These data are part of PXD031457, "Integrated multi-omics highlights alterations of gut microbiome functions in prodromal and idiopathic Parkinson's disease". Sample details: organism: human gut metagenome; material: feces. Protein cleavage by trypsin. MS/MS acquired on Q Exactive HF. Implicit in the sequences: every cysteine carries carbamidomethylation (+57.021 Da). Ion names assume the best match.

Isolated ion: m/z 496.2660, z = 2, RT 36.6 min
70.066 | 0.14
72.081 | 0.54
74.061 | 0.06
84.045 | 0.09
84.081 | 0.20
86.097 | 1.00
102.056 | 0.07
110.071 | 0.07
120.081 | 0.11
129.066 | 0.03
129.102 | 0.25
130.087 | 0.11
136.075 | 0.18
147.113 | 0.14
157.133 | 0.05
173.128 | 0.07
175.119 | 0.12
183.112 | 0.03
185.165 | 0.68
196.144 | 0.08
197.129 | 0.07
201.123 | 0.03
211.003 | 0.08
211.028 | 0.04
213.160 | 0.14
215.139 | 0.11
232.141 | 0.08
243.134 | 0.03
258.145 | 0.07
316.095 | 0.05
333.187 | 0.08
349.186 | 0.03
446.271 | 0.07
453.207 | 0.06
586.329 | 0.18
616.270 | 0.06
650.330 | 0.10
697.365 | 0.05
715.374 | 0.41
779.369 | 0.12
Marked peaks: 175.119: y1, 232.141: y2, 333.187: y3, 446.271: y4, 650.330: y6, 779.369: y7, 213.160: b2, 586.329: y6-CH4SO, 715.374: y7-CH4SO, 185.165: a2, 197.129: int IT-H2O, 215.139: int IT, 243.134: int IE, 72.081: imm. V, 74.061: imm. T, 84.045: imm. E-H2O, 86.097: imm. L/I, 102.056: imm. E
Ranked matches: {"VIEGM[Oxidation]ITGR": "secure"}
Modified residues: oxidation on M5
Precursor error: +0.6 ppm
Cleavages seen: 6 of 8
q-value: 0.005
Measured neutral mass: 990.517 Da
Order not shown by the fragments: V1-I2, G4-M5